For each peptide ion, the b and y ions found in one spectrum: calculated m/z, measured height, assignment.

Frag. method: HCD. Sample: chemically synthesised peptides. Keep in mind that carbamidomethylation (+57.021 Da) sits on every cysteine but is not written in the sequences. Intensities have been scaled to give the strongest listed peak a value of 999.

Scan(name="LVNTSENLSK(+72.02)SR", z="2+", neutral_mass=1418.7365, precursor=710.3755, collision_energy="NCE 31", x=[175.119, 213.160, 327.203, 428.250, 453.238, 462.267, 496.754, 515.282, 547.278, 549.299, 579.804, 604.299, 623.320, 653.833, 662.383, 758.368, 776.426, 871.452, 905.469, 958.484, 992.501, 1093.548, 1158.600, 1207.591], int=[337, 712, 287, 42, 26, 144, 21, 27, 18, 796, 11, 60, 2, 6, 273, 26, 517, 39, 519, 27, 819, 539, 7, 999], ion=["y1", "b2", "b3", "b4", "y7(2+)", "y3", "y8(2+)", "b5", "y9(2+)", "y4", "b10(2+)", "y10(2+)", "b11(2+)", "y11(2+)", "y5", "b7", "y6", "b8", "y7", "b9", "y8", "y9", "b10", "y10"])

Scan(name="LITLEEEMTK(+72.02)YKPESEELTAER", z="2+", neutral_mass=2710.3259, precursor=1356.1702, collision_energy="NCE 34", x=[175.119, 227.175, 304.162, 328.223, 375.199, 476.246, 570.350, 589.330, 699.392, 718.373, 828.435, 934.448, 1160.543, 1288.638, 1451.701, 1651.817, 1752.865], int=[242, 267, 59, 312, 51, 110, 90, 130, 49, 105, 47, 105, 999, 280, 243, 86, 106], ion=["y1", "b2", "y2", "b3", "y3", "y4", "b5", "y5", "b6", "y6", "b7", "y8", "y10", "y11", "y12", "y13", "y14"])

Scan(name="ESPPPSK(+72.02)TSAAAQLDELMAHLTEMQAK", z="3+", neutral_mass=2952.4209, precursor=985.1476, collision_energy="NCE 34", x=[147.113, 218.150, 314.135, 346.208, 411.187, 477.249, 479.245, 606.292, 707.339, 815.402, 820.423, 957.482, 1028.519, 1029.503, 1159.560, 1272.644, 1320.654, 1401.687, 1516.713, 1629.797, 1757.856, 1828.893], int=[328, 510, 128, 180, 225, 521, 449, 301, 740, 117, 767, 980, 999, 461, 677, 705, 410, 231, 523, 238, 140, 228], ion=["y1", "y2", "b3", "y3", "b4", "y4", "y8(2+)", "y5", "y6", "y14(2+)", "y7", "y8", "y9", "y19(2+)", "y10", "y11", "y24(2+)", "y12", "y13", "y14", "y15", "y16"])

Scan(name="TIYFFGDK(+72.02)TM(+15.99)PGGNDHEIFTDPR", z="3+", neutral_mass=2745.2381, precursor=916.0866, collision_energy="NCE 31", x=[175.119, 215.139, 272.172, 378.202, 525.271, 622.289, 635.315, 695.323, 727.837, 752.345, 801.354, 809.366, 851.878, 877.441, 935.409, 951.936, 1009.450, 1014.500, 1037.960, 1111.495, 1129.527, 1180.531, 1185.029, 1300.592, 1446.661, 1454.666, 1503.682, 1702.749], int=[136, 235, 999, 126, 31, 14, 35, 15, 17, 42, 10, 6, 2, 15, 9, 13, 6, 63, 14, 5, 3, 1, 5, 1, 2, 41, 1, 2], ion=["y1", "b2", "y2", "b3", "b4", "y10(2+)", "y5", "b11(2+)", "y13(2+)", "b13(2+)", "y14(2+)", "b14(2+)", "y15(2+)", "y7", "b16(2+)", "y16(2+)", "y17(2+)", "y8", "y18(2+)", "y19(2+)", "y9", "b20(2+)", "y20(2+)", "y11", "b12", "y13", "b13", "y15"])

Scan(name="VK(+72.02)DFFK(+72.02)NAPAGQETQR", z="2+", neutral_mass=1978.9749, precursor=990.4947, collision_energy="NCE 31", x=[175.119, 300.192, 303.178, 404.225, 415.219, 533.268, 562.287, 660.335, 661.326, 709.356, 718.348, 840.902, 886.438, 957.475, 1071.518, 1271.634, 1418.702, 1680.798], int=[829, 423, 110, 107, 535, 88, 92, 59, 123, 39, 256, 161, 999, 128, 383, 287, 23, 185], ion=["y1", "b2", "y2", "y3", "b3", "y4", "b4", "b11(2+)", "y5", "b5", "y6", "y14(2+)", "y8", "y9", "y10", "y11", "y12", "y14"])

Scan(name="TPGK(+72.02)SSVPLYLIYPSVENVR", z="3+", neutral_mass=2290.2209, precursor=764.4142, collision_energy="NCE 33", x=[175.119, 199.108, 274.187, 388.230, 400.717, 413.719, 456.245, 470.261, 482.248, 517.273, 551.793, 608.335, 616.341, 703.373, 729.378, 800.426, 939.515, 963.489, 1076.573, 1102.578, 1189.658, 1215.662, 1352.721], int=[113, 16, 15, 36, 174, 94, 21, 22, 35, 43, 113, 21, 48, 146, 214, 999, 345, 457, 173, 208, 38, 89, 19], ion=["y1", "b2", "y2", "y3", "y7(2+)", "b8(2+)", "b4", "b9(2+)", "y8(2+)", "y4", "b10(2+)", "b11(2+)", "y5", "y6", "b7", "y7", "b9", "y8", "y9", "b10", "y10", "b11", "y11"])

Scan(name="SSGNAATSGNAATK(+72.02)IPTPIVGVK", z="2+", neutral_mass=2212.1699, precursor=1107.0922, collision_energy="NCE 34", x=[147.113, 175.071, 246.181, 303.203, 346.136, 402.271, 417.173, 488.210, 589.258, 612.408, 676.290, 713.456, 810.508, 918.391, 923.592, 989.428, 1090.476, 1123.708, 1224.756, 1295.793, 1366.830, 1480.873, 1537.895, 1624.927, 1725.974], int=[78, 22, 22, 190, 52, 198, 107, 59, 23, 446, 18, 51, 999, 54, 246, 21, 24, 107, 154, 139, 76, 28, 47, 77, 44], ion=["y1", "b2", "y2", "y3", "b4", "y4", "b5", "b6", "b7", "y6", "b8", "y7", "y8", "b11", "y9", "b12", "b13", "y10", "y11", "y12", "y13", "y14", "y15", "y16", "y17"])

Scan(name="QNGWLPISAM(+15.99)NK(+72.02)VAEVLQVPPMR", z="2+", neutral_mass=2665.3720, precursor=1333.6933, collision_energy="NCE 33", x=[175.119, 243.109, 300.130, 486.210, 500.265, 599.333, 727.392, 939.544, 1068.587, 1139.624, 1238.693], int=[254, 171, 148, 96, 999, 86, 77, 85, 103, 173, 128], ion=["y1", "b2", "b3", "b4", "y4", "y5", "y6", "y8", "y9", "y10", "y11"])

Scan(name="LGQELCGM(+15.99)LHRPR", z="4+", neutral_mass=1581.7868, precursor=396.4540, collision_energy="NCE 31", x=[136.589, 171.113, 175.119, 214.640, 272.172, 283.169, 294.829, 299.171, 339.712, 413.229, 428.214, 428.273, 441.740, 470.232, 541.298, 678.416], int=[16, 455, 755, 27, 322, 252, 31, 460, 223, 32, 661, 13, 999, 12, 93, 32], ion=["y2(2+)", "b2", "y1", "y3(2+)", "y2", "y4(2+)", "y7(3+)", "b3", "y5(2+)", "y6(2+)", "b4", "y3", "y7(2+)", "b12(3+)", "b5", "y5"])